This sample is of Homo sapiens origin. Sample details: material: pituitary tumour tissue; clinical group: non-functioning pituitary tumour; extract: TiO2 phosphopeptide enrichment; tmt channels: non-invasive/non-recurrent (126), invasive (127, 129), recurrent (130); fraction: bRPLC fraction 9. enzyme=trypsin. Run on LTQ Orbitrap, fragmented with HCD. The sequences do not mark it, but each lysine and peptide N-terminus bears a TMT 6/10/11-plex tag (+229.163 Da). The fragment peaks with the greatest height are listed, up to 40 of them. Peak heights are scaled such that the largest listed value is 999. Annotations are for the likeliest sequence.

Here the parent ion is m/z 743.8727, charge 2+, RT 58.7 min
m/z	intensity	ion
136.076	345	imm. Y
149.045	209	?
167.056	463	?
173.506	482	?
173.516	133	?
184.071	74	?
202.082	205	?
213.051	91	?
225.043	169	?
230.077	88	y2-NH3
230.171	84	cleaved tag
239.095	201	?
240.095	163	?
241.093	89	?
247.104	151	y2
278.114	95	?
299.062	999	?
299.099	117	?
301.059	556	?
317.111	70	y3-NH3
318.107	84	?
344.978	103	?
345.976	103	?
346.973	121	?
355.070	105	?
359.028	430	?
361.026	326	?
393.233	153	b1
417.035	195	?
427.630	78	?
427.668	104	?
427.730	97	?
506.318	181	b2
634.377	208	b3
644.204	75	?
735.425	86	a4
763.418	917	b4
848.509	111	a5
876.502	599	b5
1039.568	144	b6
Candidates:
  YLQEIYNSNN: firm
Mods: only the fixed ones; Intensity explained: 35%; Cleavage: one end was not made by the enzyme; Order not shown by the fragments: N7-S8